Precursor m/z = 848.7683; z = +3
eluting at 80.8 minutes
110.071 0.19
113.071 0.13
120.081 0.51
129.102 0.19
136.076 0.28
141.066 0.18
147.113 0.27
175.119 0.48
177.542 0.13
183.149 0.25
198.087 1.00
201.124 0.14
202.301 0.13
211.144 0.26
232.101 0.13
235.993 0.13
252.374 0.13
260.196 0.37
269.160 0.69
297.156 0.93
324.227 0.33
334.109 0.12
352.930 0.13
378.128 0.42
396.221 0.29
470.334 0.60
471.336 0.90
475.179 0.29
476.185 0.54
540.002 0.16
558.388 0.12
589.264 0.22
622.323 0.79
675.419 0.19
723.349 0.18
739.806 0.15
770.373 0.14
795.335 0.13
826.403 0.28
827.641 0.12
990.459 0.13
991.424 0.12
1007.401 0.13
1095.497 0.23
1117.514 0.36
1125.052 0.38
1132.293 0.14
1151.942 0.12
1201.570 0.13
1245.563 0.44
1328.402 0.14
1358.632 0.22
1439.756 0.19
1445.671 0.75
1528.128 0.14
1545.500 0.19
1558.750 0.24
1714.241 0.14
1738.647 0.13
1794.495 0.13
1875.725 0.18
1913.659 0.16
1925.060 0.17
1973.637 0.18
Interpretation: [+43.0058]-PGVVYEGQLISIQQYGHQEVTR
Est. probability: 90%
Formula: C112H174N32O36 | Matched intensity: 26% | Protein match: Fibronectin (FN1, P02751) | Protein positions: 673-694 | Neutral mass: 2543.283 Da
Assigned peaks: y1 +R 175.119, y7 826.403, y12++ 723.349, b1 +[+43.0058]-P 141.066, b2 +G 198.087, b3 +V 297.156, b4 +V 396.221, a1 113.071, a3 269.160, imm H 110.071, imm Y 136.076

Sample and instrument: The origin of the sample is Homo sapiens. Recorded for this sample: clinical group: histologically normal; time: fetal; material: placenta; extract: basic reversed-phase peptide fractionation; method: basic reversed-phase fractionation, LTQ Orbitrap Elite; fraction: 21. Proteins were digested with trypsin. Frag. method: HCD.